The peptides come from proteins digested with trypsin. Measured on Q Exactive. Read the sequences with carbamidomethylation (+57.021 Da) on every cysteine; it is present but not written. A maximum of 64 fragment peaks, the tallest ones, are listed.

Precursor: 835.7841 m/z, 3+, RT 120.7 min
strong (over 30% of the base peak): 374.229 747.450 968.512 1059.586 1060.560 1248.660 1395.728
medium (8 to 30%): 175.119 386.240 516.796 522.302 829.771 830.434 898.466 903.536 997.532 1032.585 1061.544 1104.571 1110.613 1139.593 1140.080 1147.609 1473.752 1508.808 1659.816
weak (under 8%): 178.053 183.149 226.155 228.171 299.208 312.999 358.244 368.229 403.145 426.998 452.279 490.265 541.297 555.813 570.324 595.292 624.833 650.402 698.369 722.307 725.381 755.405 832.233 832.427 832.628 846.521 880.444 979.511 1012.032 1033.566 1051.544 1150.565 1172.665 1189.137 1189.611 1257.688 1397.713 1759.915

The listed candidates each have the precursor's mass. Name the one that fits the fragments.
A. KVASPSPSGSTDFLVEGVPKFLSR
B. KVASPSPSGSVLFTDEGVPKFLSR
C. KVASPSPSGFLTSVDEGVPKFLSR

Answer: B

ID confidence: 0.99
Peak assignments: 175.119 y1, 226.155 PK internal, 228.171 b2, 299.208 b3, 358.244 a4, 368.229 b4-H2O, 374.229 y6²⁺, 386.240 b4, 403.145 TDEG internal, 452.279 y8²⁺, 490.265 b11-H2O²⁺, 516.796 y9²⁺, 522.302 y4, 541.297 PSGSVL internal, 555.813 b12²⁺, 570.324 b6, 624.833 y11²⁺, 650.402 y5, 698.369 y12²⁺, 747.450 y6, 829.771 p-H2O³⁺, 846.521 y7, 880.444 b10-H2O, 898.466 b10, 903.536 y8, 968.512 y18²⁺, 979.511 b11-H2O, 997.532 b11, 1012.032 y19²⁺, 1032.585 y9, 1051.544 y20-H2O²⁺, 1060.560 y20²⁺, 1110.613 b12, 1139.593 y22²⁺, 1147.609 y10, 1189.137 y23²⁺, 1248.660 y11, 1257.688 b13, 1395.728 y12, 1473.752 b15, 1508.808 y13, 1659.816 b17